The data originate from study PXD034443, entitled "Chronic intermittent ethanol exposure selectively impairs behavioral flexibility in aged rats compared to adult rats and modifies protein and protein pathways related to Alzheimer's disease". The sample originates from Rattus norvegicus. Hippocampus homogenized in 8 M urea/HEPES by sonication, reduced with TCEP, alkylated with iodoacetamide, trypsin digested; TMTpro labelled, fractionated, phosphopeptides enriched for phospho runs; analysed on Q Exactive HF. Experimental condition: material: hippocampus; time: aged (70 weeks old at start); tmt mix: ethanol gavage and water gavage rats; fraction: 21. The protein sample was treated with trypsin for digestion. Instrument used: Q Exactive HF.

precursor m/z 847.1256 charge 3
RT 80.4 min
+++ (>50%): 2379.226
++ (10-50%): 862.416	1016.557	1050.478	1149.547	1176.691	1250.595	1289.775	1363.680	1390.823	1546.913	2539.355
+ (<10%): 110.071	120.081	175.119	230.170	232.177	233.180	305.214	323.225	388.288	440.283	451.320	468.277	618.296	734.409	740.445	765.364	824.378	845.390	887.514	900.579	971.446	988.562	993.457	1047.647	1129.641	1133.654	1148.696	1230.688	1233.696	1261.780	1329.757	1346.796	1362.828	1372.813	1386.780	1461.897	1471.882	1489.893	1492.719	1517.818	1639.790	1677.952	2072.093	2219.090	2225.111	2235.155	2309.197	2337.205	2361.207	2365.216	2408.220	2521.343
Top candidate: (+304.21)-YK(+304.21)FEITVGMPFGTNGNR (0.99)
Modified residues: a TMTpro tag on the N-terminus and a TMTpro tag on K2
Monoisotopic mass: 2538.3550 Da
Error: -0.0 ppm
Intensity explained: 62%
Protein: Wolframin ER transmembrane glycoprotein (Wfs1, E9PT53)
Position in protein: 828-844
Organism: Rattus norvegicus
Neutral mass: 2538.355 Da
Residues whose order the peaks leave open: G12-N16
Annotation: imm. F = 120.081 | y1 = 175.119 | tag ion = 305.214 | a1 = 440.283 | b1 = 468.277 | y6 = 618.296 | y7 = 765.364 | y8-NH3 = 845.390 | y8 = 862.416 | b2 = 900.579 | y9 = 993.457 | b3 = 1047.647 | y10 = 1050.478 | a4 = 1148.696 | y11 = 1149.547 | b4 = 1176.691 | y12 = 1250.595 | a5 = 1261.780 | b5 = 1289.775 | a6 = 1362.828 | y13 = 1363.680 | b6-H2O = 1372.813 | b6 = 1390.823 | a7 = 1461.897 | b7-H2O = 1471.882 | b7 = 1489.893 | y14 = 1492.719 | b8 = 1546.913 | y15 = 1639.790 | b9 = 1677.952 | y16 = 2072.093 | p = 2539.355